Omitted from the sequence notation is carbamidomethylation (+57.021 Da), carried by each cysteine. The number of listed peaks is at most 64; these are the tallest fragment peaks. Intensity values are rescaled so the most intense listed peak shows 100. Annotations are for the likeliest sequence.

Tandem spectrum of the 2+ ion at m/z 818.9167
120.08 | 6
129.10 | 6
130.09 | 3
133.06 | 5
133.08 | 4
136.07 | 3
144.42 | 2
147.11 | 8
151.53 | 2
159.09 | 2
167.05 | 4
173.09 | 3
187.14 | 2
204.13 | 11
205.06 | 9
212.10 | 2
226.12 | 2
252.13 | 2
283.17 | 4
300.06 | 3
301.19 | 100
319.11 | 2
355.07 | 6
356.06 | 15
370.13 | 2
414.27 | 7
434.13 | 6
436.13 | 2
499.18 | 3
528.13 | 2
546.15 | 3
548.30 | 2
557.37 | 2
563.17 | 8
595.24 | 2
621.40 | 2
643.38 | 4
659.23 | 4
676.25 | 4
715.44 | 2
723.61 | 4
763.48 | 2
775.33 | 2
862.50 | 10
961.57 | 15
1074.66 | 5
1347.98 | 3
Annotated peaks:
imm. F	120.08
y1-H2O+	129.10
y1-NH3+	130.09
y1+	147.11
y2+	204.13
b2+	205.06
y3-H2O+	283.17
y3+	301.19
b3+	319.11
b4-CH4SO+	370.13
y4+	414.27
b4+	434.13
b5-CH4SO+	499.18
b5-NH3+	546.15
b5+	563.17
b6-NH3+	659.23
b6+	676.25
y7+	715.44
b7+	775.33
y8+	862.50
y9+	961.57
y10+	1074.66
Call: M(+15.99)GNDEIVFTSLIPGK - almost certain
Molecular formula: C72H117N17O24S | Monoisotopic mass: 1635.8178 Da | Error: +0.6 ppm | Intensity explained: 74% | Backbone bonds with an ion: 11 of 14 | Protein: Heat shock protein HslJ (SAMN05444388_102151, A0A1M5IKW5) | Species: Flavobacterium johnsoniae | Neutral mass: 1635.819 Da | Order not fixed by the main ion series: M1-G2, T9-L11

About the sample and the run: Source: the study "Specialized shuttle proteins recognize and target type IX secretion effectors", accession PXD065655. Derived from Flavobacterium johnsoniae. Recorded for this sample: strain: CJ1827 (streptomycin-resistant derivative of ATCC 17061); material: cell lysate; medium: Casitone Yeast Extract (CYE); extract: anti-GFP co-immunoprecipitation after DSSO cross-linking. Peptides were generated by digestion with trypsin. Recorded on Q Exactive Plus. Where isotope peaks gave a fragment's charge, it was converted to its singly charged m/z.